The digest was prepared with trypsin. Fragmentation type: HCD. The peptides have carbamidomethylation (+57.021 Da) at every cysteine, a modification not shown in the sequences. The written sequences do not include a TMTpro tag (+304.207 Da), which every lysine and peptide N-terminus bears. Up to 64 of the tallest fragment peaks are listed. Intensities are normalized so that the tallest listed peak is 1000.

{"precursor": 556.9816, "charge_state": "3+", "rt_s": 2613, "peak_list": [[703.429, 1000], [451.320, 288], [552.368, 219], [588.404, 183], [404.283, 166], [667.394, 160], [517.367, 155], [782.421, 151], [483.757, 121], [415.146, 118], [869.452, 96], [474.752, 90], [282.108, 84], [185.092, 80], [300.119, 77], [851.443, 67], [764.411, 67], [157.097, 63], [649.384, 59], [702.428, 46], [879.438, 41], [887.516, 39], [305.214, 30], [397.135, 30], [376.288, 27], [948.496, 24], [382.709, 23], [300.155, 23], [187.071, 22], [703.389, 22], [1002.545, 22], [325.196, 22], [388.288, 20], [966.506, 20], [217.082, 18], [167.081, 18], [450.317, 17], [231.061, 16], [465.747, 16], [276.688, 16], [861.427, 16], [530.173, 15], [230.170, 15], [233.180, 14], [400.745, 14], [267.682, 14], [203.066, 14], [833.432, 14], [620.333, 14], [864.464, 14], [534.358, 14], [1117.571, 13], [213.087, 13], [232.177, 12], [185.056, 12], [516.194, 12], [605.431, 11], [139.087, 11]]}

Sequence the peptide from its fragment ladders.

For the precursor at m/z 556.9816 in charge state 3+, the neutral mass is 1667.923 Da.

For the y series, read from the C-terminus and start from water plus a proton (19.018):
y1 451.320: +432.302 = K(+304.21)
y2 552.368: +101.048 = T
y3 667.394: +115.026 = D
y4 782.421: +115.027 = D
y5 869.452: +87.031 = S
y6 966.506: +97.054 = P
Gap between the last y ion and the whole peptide (MH+): 702.42 = residues left unassigned

b ladder, starting at 1.007 for a proton, read from the N-terminus:
b1 404.283: +403.276 = V with the terminal +304.21
b2 517.367: +113.084 = L/I
b3 588.404: +71.037 = A
b4 703.429: +115.025 = D
b6 887.516: +184.087 = possibly P + S (order not shown)
b7 1002.545: +115.029 = D
b8 1117.571: +115.026 = D
From the final b ion to the full peptide (MH+, water subtracted): 533.35 = possibly K(+304.21) + T (order not shown)

The sequence assigned to this spectrum is VLADPSDDTK, and its computed mass is 1667.923 Da. The steps do not tell L from I, so the letters chosen there are not shown by the ladders.

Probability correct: 99%
Fragment annotation: 157.097 internal PS-CO, 167.081 internal PS-H2O, 185.056 internal SD-H2O, 185.092 internal PS, 187.071 internal AD, 203.066 internal SD, 213.087 internal DP, 217.082 internal DT, 231.061 internal DD, 267.682 y2-H2O++, 276.688 y2++, 282.108 internal DPS-H2O, 300.119 internal DPS, 300.155 internal LAD, 305.214 cleaved tag, 325.196 y3-H2O++, 376.288 a1, 382.709 y4-H2O++, 404.283 b1, 415.146 internal DPSD, 451.320 y1, 474.752 y6-H2O++, 483.757 y6++, 516.194 internal PSDDT, 517.367 b2, 534.358 y2-H2O, 552.368 y2, 588.404 b3, 649.384 y3-H2O, 667.394 y3, 703.429 b4, 764.411 y4-H2O, 782.421 y4, 851.443 y5-H2O, 869.452 y5, 887.516 b6, 948.496 y6-H2O, 966.506 y6, 1002.545 b7, 1117.571 b8